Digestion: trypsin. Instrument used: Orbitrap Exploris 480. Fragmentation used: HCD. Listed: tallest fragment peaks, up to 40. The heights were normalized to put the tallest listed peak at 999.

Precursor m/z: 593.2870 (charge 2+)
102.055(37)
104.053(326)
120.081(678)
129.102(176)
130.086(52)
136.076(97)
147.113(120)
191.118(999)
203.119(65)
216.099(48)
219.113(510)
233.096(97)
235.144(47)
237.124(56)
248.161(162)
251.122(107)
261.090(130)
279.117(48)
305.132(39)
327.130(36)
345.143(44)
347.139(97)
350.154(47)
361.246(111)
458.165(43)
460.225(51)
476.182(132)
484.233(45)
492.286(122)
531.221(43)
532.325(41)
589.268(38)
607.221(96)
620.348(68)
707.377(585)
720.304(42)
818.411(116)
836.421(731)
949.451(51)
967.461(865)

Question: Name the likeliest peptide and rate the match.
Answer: {"AFMESQMITK": "99%"}

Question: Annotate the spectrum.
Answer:
102.055,Imm-E
104.053,Imm-M
120.081,Imm-F
129.102,y1-18
130.086,y1-17
147.113,y1
191.118,a2
216.099,internal-SQ
219.113,b2
233.096,internal-ME-28
248.161,y2
251.122,internal-FM-28
261.090,internal-ME
279.117,internal-FM
327.130,internal-ESQ-18
345.143,internal-ESQ
347.139,internal-SQM
350.154,b3
361.246,y3
460.225,internal-SQMI
476.182,internal-MESQ
484.233,y8^2+
492.286,y4
620.348,y5
707.377,y6
818.411,y7-18
836.421,y7
949.451,y8-18
967.461,y8